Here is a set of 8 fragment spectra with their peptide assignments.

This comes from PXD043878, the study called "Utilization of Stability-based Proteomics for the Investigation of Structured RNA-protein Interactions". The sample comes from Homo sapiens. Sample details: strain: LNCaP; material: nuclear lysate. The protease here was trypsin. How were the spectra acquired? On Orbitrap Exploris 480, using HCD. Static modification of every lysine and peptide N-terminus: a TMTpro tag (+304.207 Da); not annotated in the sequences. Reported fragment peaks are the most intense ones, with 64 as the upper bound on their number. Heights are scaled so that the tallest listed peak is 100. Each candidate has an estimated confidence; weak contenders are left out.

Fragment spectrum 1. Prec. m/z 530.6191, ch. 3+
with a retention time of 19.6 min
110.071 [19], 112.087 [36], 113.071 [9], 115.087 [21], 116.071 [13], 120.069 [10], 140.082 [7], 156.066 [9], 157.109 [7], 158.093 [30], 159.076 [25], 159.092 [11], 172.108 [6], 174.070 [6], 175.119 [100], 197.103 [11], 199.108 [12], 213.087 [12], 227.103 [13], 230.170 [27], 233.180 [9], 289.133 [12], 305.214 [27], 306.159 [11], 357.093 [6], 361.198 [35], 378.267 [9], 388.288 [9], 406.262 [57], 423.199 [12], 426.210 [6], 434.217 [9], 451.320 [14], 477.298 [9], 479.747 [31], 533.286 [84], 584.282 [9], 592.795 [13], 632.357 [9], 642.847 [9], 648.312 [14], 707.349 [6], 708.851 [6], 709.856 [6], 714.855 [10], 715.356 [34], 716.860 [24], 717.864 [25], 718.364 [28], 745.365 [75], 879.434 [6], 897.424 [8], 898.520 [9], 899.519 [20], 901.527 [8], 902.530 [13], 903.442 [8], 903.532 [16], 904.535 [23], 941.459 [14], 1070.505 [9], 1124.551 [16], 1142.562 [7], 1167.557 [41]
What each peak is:
  175.119 y1
  306.159 y2
  434.217 y3
  533.286 y4
  648.312 y5
  745.365 y6
  479.747 y8++
  592.795 y10++
  406.262 b1
  632.357 b3
  642.847 b9++
  157.109 y1-H2O
  158.093 y1-NH3
  289.133 y2-NH3
  941.459 y8-NH3
  1070.505 y9-NH3
  1167.557 y10-NH3
  584.282 y10-NH3++
  378.267 a1
  199.108 internal-PE-CO
  213.087 internal-PD
  227.103 internal-PE
  426.210 internal-GRPD
  112.087 imm R-NH3
  305.214 whole tag
Call: TPEGRPDVQMR (0.99)
Elemental formula: C60[13C]7H113N19[15N]2O21S | Matched intensity: 55% | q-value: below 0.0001 | Protein match: Polypeptide N-acetylgalactosaminyltransferase 4 (GALNT4, Q8N4A0) | Residues the ladder does not order: P2-E3, G4-R5

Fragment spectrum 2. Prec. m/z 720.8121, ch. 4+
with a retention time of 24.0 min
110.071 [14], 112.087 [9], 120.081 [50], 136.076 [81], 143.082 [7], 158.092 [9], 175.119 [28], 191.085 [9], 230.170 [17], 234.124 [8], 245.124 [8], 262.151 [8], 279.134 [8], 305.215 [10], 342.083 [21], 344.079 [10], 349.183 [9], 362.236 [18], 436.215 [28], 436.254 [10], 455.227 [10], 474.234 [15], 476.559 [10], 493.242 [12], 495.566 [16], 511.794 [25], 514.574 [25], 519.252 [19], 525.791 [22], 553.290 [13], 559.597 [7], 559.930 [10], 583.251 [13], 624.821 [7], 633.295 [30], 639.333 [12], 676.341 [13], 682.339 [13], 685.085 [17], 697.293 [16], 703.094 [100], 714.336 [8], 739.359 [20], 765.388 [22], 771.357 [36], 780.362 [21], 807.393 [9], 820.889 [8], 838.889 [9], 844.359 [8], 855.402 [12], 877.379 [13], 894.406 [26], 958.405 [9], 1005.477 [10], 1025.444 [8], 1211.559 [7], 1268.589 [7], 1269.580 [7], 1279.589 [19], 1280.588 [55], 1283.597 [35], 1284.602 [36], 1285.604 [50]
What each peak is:
  175.119 y1
  262.151 y2
  349.183 y3
  436.215 y4
  583.251 y5
  697.293 y6
  844.359 y7
  958.405 y8
  362.236 b1
  525.791 b8++
  714.336 b11++
  476.559 b11+++
  495.566 b12+++
  771.357 b13++
  514.574 b13+++
  158.092 y1-NH3
  245.124 y2-NH3
  519.252 y5-CH4SO
  633.295 y6-CH4SO
  780.362 y7-CH4SO
  894.406 y8-CH4SO
  1025.444 y9-CH4SO
  110.071 imm H
  112.087 imm R-NH3
  120.081 imm F
  136.076 imm Y
  305.215 whole tag
Call: GPPSRGGHM[+15.9949]DDGGYSMNFNM[+15.9949]SSSR (0.98)
Elemental formula: C110[13C]7H179N35[15N]2O42S3 | Matched intensity: 45% | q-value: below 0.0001 | Residues the ladder does not order: P2-H8, M9-D11, Y14-M16

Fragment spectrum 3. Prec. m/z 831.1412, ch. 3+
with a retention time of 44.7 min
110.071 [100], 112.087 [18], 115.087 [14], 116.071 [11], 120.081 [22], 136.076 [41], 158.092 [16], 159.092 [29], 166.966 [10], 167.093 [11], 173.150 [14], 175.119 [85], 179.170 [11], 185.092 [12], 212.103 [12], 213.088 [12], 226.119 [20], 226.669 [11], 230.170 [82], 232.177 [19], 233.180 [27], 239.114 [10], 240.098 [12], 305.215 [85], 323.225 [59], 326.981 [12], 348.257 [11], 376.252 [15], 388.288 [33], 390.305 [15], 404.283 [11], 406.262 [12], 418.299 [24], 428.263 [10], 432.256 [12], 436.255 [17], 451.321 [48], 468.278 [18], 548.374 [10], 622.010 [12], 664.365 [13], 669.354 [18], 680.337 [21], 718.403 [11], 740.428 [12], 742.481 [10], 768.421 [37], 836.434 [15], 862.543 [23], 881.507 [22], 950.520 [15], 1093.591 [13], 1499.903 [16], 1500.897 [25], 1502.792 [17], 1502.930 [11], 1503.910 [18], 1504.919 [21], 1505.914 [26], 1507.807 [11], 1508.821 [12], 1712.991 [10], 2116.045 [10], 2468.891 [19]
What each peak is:
  451.321 y1
  468.278 b1
  669.354 b4
  768.421 b5
  881.507 b6
  1093.591 b8
  740.428 a5
  136.076 imm Y
  305.215 whole tag
Call: YGSGVLPDAPKEMSK (0.90)
Elemental formula: C93[13C]21H186N20[15N]6O32S | Matched intensity: 21% | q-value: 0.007 | Protein match: RNA polymerase-associated protein RTF1 homolog (RTF1, Q92541) | Residues the ladder does not order: G2-G4, P7-D8, A9-S14

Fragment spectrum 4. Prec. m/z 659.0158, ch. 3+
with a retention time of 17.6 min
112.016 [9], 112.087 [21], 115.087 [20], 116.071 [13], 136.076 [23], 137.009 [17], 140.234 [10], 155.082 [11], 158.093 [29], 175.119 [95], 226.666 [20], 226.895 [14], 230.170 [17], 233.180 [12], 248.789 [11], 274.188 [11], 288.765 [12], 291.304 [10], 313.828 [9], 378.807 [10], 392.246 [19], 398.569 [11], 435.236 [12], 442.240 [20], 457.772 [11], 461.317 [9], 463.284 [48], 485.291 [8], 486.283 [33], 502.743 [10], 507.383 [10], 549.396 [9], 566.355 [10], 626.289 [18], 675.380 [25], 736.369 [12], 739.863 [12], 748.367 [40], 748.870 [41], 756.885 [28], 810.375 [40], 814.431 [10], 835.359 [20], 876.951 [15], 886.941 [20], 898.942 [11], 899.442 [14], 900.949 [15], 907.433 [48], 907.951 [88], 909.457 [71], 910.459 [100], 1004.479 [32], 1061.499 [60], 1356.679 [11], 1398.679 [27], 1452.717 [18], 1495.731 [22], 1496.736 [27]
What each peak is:
  175.119 y1
  626.289 y6
  810.375 y8
  907.433 y9
  1004.479 y10
  502.743 y10++
  1061.499 y11
  756.885 y15++
  392.246 b1
  463.284 b2
  457.772 b6++
  486.283 b7++
  675.380 b11++
  158.093 y1-NH3
  1398.679 y14-NH3
  1495.731 y15-NH3
  748.367 y15-NH3++
  155.082 internal-GP
  112.087 imm R-NH3
  136.076 imm Y
  748.870 y15-NH3++ 13C
  1496.736 y15-NH3 13C
Call: SAPPTRGPPPSYGGSSR (0.99)
Elemental formula: C79[13C]7H136N24[15N]2O27 | Matched intensity: 50% | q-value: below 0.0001 | Protein match: RNA-binding motif protein, X chromosome (RBMX, P38159) | Residues the ladder does not order: P3-R6, P10-S11, Y12-S16

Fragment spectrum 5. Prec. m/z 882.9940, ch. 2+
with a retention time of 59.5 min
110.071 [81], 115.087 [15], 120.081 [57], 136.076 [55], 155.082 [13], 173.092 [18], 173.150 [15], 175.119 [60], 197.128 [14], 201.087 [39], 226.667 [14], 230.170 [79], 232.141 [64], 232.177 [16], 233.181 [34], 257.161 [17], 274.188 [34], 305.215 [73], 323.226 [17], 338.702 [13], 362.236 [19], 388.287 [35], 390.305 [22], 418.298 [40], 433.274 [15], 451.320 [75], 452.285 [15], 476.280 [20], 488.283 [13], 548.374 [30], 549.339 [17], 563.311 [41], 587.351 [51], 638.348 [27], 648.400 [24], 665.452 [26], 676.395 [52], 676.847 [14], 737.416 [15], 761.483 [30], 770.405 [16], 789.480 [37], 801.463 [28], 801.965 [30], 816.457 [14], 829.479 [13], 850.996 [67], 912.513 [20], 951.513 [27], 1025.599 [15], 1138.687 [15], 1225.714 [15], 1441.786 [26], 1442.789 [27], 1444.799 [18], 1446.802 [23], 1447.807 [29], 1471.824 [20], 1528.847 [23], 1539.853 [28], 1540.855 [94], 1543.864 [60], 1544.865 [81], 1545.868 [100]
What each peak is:
  274.188 y2
  587.351 y5
  829.479 y7
  362.236 b1
  476.280 b2
  563.311 b3
  676.395 b4
  789.480 b5
  257.161 y2-NH3
  912.513 y8-CH4SO
  1025.599 y9-CH4SO
  1138.687 y10-CH4SO
  1225.714 y11-CH4SO
  648.400 a4
  761.483 a5
  850.996 parent-CH4SO++
  305.215 whole tag
Call: GNSIIM[+15.9949]LEALERV (0.90)
Elemental formula: C70[13C]7H134N18[15N]2O24S | Matched intensity: 25% | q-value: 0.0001 | Residues the ladder does not order: L7-E8, A9-E11, R12-V13

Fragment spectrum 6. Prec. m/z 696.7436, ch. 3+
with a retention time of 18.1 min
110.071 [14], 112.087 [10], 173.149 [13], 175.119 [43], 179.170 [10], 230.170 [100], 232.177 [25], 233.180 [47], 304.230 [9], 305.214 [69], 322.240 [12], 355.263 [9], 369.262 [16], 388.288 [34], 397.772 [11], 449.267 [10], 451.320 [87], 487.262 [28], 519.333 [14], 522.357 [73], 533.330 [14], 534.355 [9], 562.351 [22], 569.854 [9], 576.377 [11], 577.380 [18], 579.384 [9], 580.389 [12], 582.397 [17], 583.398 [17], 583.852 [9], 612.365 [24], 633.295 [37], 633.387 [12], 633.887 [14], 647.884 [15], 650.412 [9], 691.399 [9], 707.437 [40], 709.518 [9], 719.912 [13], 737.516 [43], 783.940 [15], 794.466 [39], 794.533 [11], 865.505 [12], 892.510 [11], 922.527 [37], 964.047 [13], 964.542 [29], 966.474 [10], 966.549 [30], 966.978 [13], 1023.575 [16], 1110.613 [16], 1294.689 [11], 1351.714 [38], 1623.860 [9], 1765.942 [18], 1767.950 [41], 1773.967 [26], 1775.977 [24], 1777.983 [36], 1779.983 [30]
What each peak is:
  451.320 y1
  522.357 y2
  650.412 y3
  707.437 y4
  794.466 y5
  865.505 y6
  922.527 y7
  1023.575 y8
  1110.613 y9
  1294.689 y11
  1351.714 y12
  737.516 b1
  369.262 b1++
  794.533 b2
  397.772 b2++
  533.330 b5++
  583.852 b6++
  612.365 b7++
  647.884 b8++
  691.399 b9++
  719.912 b10++
  783.940 b11++
  633.387 y3-NH3
  709.518 a1
  305.214 whole tag
Call: KGPSSTGASGQAK (0.99)
Elemental formula: C71[13C]21H157N19[15N]6O28 | Matched intensity: 44% | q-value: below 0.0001 | Protein match: SAFB-like transcription modulator (SLTM, Q9NWH9) | Residues the ladder does not order: P3-S4

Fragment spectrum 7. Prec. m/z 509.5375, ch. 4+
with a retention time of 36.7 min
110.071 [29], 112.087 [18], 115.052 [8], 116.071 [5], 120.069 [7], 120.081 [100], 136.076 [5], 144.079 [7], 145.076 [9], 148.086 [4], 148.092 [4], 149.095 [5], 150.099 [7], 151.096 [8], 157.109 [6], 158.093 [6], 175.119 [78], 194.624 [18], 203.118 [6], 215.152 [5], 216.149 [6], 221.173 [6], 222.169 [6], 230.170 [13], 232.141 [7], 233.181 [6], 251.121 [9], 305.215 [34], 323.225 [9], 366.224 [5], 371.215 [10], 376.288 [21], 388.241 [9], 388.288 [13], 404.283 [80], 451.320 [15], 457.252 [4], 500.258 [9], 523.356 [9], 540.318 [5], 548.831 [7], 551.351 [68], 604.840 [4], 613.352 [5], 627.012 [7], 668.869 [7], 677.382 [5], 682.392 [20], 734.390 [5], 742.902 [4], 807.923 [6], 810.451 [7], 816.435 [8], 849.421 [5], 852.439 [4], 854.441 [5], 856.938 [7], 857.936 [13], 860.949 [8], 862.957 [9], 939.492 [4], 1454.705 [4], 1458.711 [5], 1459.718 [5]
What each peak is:
  175.119 y1
  388.241 y3
  194.624 y3++
  548.831 y6++
  366.224 y6+++
  613.352 y7++
  677.382 y8++
  742.902 y9++
  816.435 y10++
  404.283 b1
  551.351 b2
  682.392 b3
  810.451 b4
  939.492 b5
  157.109 y1-H2O
  158.093 y1-NH3
  371.215 y3-NH3
  500.258 y4-NH3
  540.318 y6-NH3++
  604.840 y7-NH3++
  668.869 y8-NH3++
  734.390 y9-NH3++
  807.923 y10-NH3++
  376.288 a1
  523.356 a2
  112.087 imm R-NH3
  120.081 imm F
  305.215 whole tag
Call: VFMQEFKEGRR (0.99)
Elemental formula: C79[13C]14H149N21[15N]4O23S | Matched intensity: 67% | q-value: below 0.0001 | Protein match: Actin-related protein 2/3 complex subunit 2 (ARPC2, O15144) | Residues the ladder does not order: F6-E8, G9-R10

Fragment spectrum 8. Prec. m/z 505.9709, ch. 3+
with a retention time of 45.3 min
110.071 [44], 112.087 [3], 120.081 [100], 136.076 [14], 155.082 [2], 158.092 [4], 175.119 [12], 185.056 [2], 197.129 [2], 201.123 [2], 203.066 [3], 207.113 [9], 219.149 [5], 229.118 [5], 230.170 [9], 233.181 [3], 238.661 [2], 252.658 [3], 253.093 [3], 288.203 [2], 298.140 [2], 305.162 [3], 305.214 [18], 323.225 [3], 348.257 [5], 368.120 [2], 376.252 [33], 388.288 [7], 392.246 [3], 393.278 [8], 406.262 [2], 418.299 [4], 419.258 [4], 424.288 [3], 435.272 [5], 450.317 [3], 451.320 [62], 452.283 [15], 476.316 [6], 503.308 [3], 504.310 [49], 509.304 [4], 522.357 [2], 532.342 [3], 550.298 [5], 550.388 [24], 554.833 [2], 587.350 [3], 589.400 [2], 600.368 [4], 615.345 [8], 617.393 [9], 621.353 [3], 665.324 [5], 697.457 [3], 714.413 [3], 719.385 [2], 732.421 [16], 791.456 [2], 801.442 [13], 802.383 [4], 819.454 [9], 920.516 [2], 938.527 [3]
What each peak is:
  451.320 y1
  550.388 y2
  697.457 y3
  376.252 b1
  504.310 b2
  617.393 b3
  732.421 b4
  819.454 b5
  600.368 b3-NH3
  714.413 b4-H2O
  801.442 b5-H2O
  348.257 a1
  476.316 a2
  589.400 a3
  791.456 a5
  185.056 internal-DS-H2O
  201.123 internal-LD-CO
  203.066 internal-DS
  229.118 internal-LD
  120.081 imm F
  305.214 whole tag
Call: AQLDSFVK (0.99)
Elemental formula: C57[13C]14H116N12[15N]4O19 | Matched intensity: 62% | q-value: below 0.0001 | Protein match: Golgin subfamily B member 1 (GOLGB1, Q14789) | Residues the ladder does not order: none